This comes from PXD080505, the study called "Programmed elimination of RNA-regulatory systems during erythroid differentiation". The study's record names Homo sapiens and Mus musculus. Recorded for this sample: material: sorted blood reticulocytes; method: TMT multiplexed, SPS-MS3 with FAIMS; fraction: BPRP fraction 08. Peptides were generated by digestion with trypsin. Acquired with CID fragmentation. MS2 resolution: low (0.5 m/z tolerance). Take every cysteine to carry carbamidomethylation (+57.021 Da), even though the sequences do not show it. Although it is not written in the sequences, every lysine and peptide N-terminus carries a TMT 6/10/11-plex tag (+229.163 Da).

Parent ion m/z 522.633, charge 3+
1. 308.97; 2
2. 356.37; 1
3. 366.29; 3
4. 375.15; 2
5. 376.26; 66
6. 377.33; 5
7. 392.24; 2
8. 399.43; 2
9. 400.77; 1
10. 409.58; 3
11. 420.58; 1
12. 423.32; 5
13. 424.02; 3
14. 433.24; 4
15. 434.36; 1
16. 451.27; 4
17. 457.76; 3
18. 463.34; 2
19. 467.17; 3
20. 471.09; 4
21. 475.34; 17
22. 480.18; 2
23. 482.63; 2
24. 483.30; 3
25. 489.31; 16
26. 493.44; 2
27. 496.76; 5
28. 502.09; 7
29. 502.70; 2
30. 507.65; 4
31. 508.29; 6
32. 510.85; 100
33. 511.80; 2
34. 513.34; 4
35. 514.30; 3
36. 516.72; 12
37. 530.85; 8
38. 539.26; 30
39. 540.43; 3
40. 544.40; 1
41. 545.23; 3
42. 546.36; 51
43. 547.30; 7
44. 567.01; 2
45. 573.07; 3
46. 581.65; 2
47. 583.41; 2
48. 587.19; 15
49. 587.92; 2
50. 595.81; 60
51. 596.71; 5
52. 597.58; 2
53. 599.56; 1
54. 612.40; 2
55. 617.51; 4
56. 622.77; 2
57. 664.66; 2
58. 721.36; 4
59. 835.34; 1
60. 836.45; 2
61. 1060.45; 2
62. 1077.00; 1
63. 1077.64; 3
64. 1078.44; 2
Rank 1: SWFANNAGLK [near certain, 99%]
Mods: only the fixed ones
Chemical formula: C67[13C]8H114N16[15N]2O18
Explained intensity: 76%
Neutral mass: 1564.877 Da
Order not fixed by the main ion series: S1-A4
Fragment matches:
  366.29 y5^2+
  376.26 y1
  377.33 y1 iso1
  423.32 y6^2+
  475.34 b6^2+ or a2
  489.31 y2
  510.85 b7^2+
  516.72 precursor-H2O^3+
  539.26 b8^2+
  546.36 y3
  547.30 y3 iso1
  587.19 b9-H2O^2+ or b9-NH3^2+
  595.81 b9^2+
  617.51 y4
  721.36 b4
  1060.45 b8-NH3
  1077.64 b8